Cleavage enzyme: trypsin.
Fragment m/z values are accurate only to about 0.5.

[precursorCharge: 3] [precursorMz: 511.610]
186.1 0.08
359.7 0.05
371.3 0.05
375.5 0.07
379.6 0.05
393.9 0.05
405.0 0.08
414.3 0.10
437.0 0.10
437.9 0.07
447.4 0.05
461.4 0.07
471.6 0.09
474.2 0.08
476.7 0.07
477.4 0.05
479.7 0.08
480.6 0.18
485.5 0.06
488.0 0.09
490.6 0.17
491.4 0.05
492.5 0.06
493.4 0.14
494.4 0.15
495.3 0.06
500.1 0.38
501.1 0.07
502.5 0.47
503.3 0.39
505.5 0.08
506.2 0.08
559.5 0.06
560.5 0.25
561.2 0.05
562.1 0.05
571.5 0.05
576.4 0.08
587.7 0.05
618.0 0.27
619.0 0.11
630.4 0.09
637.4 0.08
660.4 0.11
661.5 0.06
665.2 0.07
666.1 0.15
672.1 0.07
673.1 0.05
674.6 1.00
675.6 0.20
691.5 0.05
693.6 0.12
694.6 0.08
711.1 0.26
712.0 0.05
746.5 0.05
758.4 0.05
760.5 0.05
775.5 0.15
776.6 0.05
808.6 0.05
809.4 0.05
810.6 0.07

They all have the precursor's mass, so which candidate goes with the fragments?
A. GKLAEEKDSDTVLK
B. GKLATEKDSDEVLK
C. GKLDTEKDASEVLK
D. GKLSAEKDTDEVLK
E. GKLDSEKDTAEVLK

E, which is GKLDSEKDTAEVLK. Count the b and y ions that match: 8 for A, 9 for B, 11 for C, 9 for D and 18 for E.

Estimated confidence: 99%
Peak labels: 186.1 [b2], 414.3 [b4], 488.0 [b9++], 559.5 [y5], 560.5 [y10++], 618.0 [y11++], 630.4 [b6], 637.4 [b12++], 660.4 [y6], 674.6 [y12++], 775.5 [y7], 776.6 [y7 13C]